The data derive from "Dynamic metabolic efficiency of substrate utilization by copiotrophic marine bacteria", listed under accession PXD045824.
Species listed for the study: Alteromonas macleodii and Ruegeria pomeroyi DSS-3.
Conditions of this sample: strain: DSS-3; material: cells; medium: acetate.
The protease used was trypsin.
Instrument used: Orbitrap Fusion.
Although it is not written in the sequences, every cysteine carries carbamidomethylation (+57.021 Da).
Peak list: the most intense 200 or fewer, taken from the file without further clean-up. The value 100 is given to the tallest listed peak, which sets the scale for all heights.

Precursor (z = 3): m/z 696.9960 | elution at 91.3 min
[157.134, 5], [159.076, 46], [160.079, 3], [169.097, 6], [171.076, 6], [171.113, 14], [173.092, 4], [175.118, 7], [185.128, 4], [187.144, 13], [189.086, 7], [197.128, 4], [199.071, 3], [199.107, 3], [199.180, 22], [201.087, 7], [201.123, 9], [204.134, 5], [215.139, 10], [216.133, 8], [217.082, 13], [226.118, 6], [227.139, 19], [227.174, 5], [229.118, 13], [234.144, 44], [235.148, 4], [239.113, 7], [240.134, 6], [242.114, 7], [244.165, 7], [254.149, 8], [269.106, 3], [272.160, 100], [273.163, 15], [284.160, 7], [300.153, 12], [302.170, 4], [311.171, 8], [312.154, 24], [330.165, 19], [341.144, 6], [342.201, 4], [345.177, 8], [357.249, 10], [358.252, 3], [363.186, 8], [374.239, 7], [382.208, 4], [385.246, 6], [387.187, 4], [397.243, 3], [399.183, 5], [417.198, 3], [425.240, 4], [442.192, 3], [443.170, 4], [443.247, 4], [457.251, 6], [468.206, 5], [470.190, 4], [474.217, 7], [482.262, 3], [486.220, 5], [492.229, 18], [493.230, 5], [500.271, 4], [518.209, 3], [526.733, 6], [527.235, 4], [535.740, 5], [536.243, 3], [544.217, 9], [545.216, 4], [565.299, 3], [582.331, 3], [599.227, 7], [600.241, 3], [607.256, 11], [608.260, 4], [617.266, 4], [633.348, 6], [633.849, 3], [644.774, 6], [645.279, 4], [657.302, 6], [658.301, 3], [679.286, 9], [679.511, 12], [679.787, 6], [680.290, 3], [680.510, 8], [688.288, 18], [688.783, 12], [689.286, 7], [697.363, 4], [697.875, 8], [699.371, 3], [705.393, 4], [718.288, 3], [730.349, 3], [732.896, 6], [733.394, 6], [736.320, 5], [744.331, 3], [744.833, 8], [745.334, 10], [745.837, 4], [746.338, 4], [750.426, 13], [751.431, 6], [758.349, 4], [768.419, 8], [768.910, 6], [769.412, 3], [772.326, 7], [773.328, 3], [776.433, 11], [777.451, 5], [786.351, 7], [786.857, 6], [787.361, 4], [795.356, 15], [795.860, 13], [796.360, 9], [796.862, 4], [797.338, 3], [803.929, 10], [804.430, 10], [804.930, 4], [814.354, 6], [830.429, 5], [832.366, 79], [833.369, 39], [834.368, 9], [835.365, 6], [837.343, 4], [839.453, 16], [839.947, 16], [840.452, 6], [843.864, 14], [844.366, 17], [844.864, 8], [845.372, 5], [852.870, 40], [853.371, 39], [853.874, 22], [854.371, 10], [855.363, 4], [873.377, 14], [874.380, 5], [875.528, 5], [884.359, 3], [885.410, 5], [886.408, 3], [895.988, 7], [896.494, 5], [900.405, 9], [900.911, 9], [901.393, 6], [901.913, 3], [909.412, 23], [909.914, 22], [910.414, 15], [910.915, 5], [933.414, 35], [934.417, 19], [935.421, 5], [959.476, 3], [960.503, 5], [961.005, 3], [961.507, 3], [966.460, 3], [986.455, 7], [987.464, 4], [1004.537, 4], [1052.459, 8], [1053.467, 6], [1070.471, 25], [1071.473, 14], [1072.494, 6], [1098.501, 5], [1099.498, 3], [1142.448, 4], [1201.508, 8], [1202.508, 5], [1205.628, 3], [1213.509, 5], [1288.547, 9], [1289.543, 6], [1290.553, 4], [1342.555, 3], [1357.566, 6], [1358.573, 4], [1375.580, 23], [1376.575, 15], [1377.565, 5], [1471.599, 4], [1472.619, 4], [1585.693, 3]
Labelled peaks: 234.144 y2, 363.186 y3, 492.229 y4, 607.256 y5, 832.366 y7, 933.414 y8, 1070.471 y9, 535.740 y9^2, 1201.508 y10, 1288.547 y11, 644.774 y11^2, 1375.580 y12, 688.288 y12^2, 744.833 y13^2, 795.356 y14^2, 852.870 y15^2, 909.412 y16^2, 159.076 b2, 272.160 b3, 385.246 b4, 500.271 b5, 216.133 y2-H2O, 345.177 y3-H2O, 173.092 y3-H2O^2, 474.217 y4-H2O, 718.288 y6-NH3, 814.354 y7-H2O, 1052.459 y9-H2O, 526.733 y9-H2O^2, 1357.566 y12-H2O, 679.286 y12-H2O^2, 736.320 y13-NH3^2, 786.351 y14-H2O^2, 843.864 y15-H2O^2, 900.405 y16-H2O^2, 254.149 b3-H2O, 482.262 b5-H2O, 244.165 a3, 357.249 a4, 171.113 int(GL), 187.144 int(TI-CO), 189.086 int(DT-CO), 197.128 int(TI-H2O), 199.071 int(DT-H2O), 199.107 int(TP), 199.180 int(LI-CO), 201.123 int(IS), 215.139 int(TI), 217.082 int(DT), 226.118 int(PQ), 227.174 int(LI), 229.118 int(ID), 239.113 int(HT), 269.106 int(MH), 284.160 int(TIS-H2O), 302.170 int(TIS), 312.154 int(IDT-H2O), 330.165 int(IDT), 341.144 int(PQD), 342.201 int(LID), 417.198 int(DTIS), 442.192 int(TPQD), 443.170 int(SSMH), 443.247 int(LIDT), 470.190 int(PQDE), 599.227 int(PQDEE), 160.079 b2+i, 235.148 y2+i, 273.163 b3+i, 358.252 a4+i, 493.230 y4+i, 527.235 y9-H2O^2+i, 536.243 y9^2+i, 608.260 y5+i, 645.279 y11^2+i, 679.787 y12-H2O^2+i, 680.290 y12-H2O^2+2i, 745.334 y13^2+i, 745.837 y13^2+2i, 746.338 y13^2+3i, 786.857 y14-H2O^2+i, 787.361 y14-H2O^2+2i, 795.860 y14^2+i, 796.360 y14^2+2i, 796.862 y14^2+3i, 833.369 y7+i, 834.368 y7+2i, 835.365 y7+3i, 844.366 y15-H2O^2+i, 844.864 y15-H2O^2+2i, 845.372 y15-H2O^2+3i, 853.371 y15^2+i, 853.874 y15^2+2i, 854.371 y15^2+3i, 900.911 y16-H2O^2+i, 909.914 y16^2+i, 910.414 y16^2+2i, 910.915 y16^2+3i, 934.417 y8+i, 935.421 y8+2i, 1053.467 y9-H2O+i, 1071.473 y9+i, 1202.508 y10+i, 1289.543 y11+i, 1290.553 y11+2i, 1358.573 y12-H2O+i, 1376.575 y12+i
Putative peptide: TGLIDTISSMHTPQDEESK, probability 0.99
Modifications: none
Molecular formula: C86H141N23O35S
Calculated monoisotopic mass: 2087.9681 Da
Protein match: Dihydroorotase, multifunctional complex type (SPO0284, Q5LX78)
Protein's organism: Ruegeria pomeroyi
Order not shown by the fragments: T1-G2, P13-Q14, S18-K19